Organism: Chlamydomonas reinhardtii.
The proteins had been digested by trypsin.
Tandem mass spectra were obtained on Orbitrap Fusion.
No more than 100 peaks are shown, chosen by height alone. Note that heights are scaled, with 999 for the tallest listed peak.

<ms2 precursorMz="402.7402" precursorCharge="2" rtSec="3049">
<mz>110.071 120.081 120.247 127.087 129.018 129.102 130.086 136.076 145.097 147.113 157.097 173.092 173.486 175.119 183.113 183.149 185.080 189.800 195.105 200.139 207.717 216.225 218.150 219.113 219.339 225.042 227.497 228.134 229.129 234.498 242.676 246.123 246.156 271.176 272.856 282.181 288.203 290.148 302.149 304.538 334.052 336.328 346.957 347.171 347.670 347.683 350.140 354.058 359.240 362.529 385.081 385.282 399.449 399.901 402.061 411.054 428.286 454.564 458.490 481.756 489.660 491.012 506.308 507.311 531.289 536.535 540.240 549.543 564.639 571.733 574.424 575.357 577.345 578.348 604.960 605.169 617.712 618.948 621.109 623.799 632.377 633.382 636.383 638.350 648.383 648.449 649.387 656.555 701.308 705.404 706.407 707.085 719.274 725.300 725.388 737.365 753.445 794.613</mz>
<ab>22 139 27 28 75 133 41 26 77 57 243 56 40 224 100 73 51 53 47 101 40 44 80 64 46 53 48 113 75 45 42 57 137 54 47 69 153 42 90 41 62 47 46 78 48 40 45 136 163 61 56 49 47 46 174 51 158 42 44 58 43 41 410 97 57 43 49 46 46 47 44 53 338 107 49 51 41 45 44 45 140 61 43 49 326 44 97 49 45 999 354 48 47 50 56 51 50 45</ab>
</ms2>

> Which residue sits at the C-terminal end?
Arginine, i.e. R.

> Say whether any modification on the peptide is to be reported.
None to report.

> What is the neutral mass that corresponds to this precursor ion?
Evaluating 2 × (m/z − 1.00728) gives 803.466 Da.

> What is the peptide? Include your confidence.
  VGAAFIAR (prob. 0.99)

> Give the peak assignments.
- imm(F), 120.081
- a(2), 129.102
- b(2), 157.097
- y(1), 175.119
- a(3), 200.139
- internal-AF, 219.113
- b(3), 228.134
- y(2)-NH3, 229.129
- y(2), 246.156
- internal-AAF, 290.148
- internal-GAAF, 347.171
- y(3), 359.240
- y(4), 506.308
- y(4) isotope, 507.311
- y(5), 577.345
- y(5) isotope, 578.348
- y(6), 648.383
- y(6) isotope, 649.387
- y(7), 705.404
- y(7) isotope, 706.407